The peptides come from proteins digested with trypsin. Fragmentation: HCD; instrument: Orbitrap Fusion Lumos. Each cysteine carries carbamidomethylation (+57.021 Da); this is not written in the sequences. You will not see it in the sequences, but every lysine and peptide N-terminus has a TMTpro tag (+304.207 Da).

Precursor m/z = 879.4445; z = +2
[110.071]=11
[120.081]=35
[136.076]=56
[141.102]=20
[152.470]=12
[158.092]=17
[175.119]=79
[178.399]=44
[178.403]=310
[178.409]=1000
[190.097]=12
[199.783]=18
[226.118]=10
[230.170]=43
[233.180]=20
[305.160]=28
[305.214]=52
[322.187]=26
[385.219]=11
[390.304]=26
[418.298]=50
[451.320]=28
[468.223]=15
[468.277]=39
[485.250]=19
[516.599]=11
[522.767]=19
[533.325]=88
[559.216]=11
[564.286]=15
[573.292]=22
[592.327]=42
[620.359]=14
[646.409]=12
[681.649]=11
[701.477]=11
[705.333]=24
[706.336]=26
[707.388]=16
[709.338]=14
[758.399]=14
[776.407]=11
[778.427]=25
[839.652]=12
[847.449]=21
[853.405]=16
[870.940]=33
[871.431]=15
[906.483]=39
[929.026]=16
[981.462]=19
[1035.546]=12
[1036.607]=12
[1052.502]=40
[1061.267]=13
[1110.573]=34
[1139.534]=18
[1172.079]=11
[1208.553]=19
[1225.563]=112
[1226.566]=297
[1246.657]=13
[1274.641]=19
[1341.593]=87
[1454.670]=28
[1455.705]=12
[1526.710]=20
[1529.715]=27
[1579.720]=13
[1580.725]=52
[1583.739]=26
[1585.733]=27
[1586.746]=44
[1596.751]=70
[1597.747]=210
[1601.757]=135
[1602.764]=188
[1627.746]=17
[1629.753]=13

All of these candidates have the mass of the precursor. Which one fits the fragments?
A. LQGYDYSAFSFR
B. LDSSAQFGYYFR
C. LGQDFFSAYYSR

Best fit: B
Looking at matched b and y ions, we get 4 for A, 12 for B and 3 for C.

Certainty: near certain
Peak assignments:
120.081,immonium F
136.076,immonium Y
158.092,y1-NH3
175.119,y1
305.160,y2-NH3
305.214,whole tag
322.187,y2
390.304,a1
418.298,b1
468.223,y3-NH3
485.250,y3
533.325,b2
620.359,b3
705.333,y5
707.388,b4
778.427,b5
906.483,b6
1035.546,b7-H2O
1110.573,b8
1225.563,y10